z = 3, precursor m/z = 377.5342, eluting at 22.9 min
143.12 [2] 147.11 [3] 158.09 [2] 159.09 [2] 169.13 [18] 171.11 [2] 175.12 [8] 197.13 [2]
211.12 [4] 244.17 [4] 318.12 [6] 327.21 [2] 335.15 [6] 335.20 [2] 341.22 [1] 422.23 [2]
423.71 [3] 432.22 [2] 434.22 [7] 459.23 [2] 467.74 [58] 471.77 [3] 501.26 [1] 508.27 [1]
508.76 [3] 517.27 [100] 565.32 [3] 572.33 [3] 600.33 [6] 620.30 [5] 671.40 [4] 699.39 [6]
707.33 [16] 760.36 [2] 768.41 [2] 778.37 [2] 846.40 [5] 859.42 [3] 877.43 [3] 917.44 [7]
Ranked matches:
1. PVARSWVC[Carbamidomethyl]R: confident, 99%
Calculated mass: 1129.5815 Da
Precursor error: -0.6 ppm
Explained intensity: 84%
Order not fixed by the main ion series: none
Peak assignments:
143.12  internal VA-CO
158.09  y1-NH3+
159.09  imm. W
169.13  a2+
171.11  internal VA
175.12  y1+
197.13  b2+
318.12  y2-NH3+
327.21  internal VAR
335.15  y2+
423.71  y6-NH3++
432.22  y6++
434.22  y3+
459.23  y7-NH3++
467.74  y7++
501.26  internal ARSW
508.27  y8-H2O++
508.76  y8-NH3++
517.27  y8++
620.30  y4+
707.33  y5+
846.40  y6-NH3+
917.44  y7-NH3+

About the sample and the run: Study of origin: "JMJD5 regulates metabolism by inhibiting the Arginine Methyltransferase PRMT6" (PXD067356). The study covers Homo sapiens and Mus musculus. Recorded for this sample: genotype: JMJD5 catalytically dead mutant. Enzyme: trypsin. Mass spectrometer Orbitrap Fusion Lumos, fragmentation HCD.